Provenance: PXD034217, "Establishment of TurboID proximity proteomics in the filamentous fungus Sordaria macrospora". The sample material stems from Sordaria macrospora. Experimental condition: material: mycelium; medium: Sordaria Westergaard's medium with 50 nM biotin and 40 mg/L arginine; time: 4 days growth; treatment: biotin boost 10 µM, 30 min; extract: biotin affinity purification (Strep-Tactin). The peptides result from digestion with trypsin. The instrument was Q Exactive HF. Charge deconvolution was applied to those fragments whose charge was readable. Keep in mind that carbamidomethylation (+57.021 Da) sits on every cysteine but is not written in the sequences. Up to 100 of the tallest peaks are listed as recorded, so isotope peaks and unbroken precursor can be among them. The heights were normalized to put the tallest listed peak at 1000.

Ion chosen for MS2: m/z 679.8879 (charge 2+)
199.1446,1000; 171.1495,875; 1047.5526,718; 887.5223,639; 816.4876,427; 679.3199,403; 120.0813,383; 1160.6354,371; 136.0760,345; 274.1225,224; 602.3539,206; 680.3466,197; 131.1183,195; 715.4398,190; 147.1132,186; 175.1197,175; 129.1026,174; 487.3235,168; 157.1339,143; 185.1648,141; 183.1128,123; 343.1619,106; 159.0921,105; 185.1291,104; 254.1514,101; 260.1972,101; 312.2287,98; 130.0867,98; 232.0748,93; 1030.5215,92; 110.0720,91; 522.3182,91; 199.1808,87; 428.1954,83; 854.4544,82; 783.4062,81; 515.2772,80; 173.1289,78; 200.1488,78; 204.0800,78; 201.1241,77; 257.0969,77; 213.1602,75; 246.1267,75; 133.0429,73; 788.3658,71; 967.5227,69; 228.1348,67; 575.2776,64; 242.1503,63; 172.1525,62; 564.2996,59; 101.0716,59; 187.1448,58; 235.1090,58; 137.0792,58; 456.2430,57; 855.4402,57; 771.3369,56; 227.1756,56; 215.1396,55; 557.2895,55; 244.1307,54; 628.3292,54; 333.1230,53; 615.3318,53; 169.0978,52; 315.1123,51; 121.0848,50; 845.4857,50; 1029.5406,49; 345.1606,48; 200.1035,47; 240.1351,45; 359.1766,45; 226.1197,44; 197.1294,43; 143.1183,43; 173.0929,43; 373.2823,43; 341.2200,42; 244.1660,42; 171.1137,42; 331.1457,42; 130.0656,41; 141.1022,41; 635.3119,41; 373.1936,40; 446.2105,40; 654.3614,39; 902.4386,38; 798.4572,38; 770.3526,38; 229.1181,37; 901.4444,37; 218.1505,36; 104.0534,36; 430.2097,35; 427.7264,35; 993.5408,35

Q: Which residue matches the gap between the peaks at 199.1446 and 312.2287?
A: The gap equals 113.0841 and corresponds to leucine or isoleucine (L/I), which has a residue mass of 113.0841.

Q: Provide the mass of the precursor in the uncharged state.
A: 1357.761 Da, where the mass equals 2 times (m/z − 1.00728).

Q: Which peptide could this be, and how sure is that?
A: {"VVICATIDNLLK": 0.99}

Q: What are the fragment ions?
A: 147.1132 (y1+); 260.1972 (y2+); 373.2823 (y3+); 487.3235 (y4+); 602.3539 (y5+); 715.4398 (y6+); 816.4876 (y7+); 887.5223 (y8+); 1047.5526 (y9+); 1160.6354 (y10+); 199.1446 (b2+); 312.2287 (b3+); 129.1026 (y1-H2O+); 130.0867 (y1-NH3+); 1029.5406 (y9-H2O+); 1030.5215 (y9-NH3+); 515.2772 (y9-H2O++); 854.4544 (b8-H2O+); 171.1495 (a2+); 173.0929 (AT internal); 185.1648 (VI-CO internal); 187.1448 (TI-CO internal); 197.1294 (TI-H2O internal); 199.1808 (LL-CO internal); 201.1241 (ID-CO internal); 204.0800 (CA-CO internal); 213.1602 (VI internal); 215.1396 (TI internal); 227.1756 (LL internal); 228.1348 (NL internal); 229.1181 (ID internal); 232.0748 (CA internal); 246.1267 (IC-CO internal); 274.1225 (IC internal); 315.1123 (CAT-H2O internal); 333.1230 (CAT internal); 341.2200 (NLL internal); 343.1619 (IDN internal); 345.1606 (ICA internal); 373.1936 (VIC internal); 446.2105 (ICAT internal); 456.2430 (IDNL internal); 133.0429 (imm(C(cam))); 172.1525 (a2+ 13C); 200.1488 (b2+ 13C)

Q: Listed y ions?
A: y1, y2, y3, y4, y5, y6, y7, y8, y9 and y10.

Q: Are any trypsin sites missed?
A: None were missed.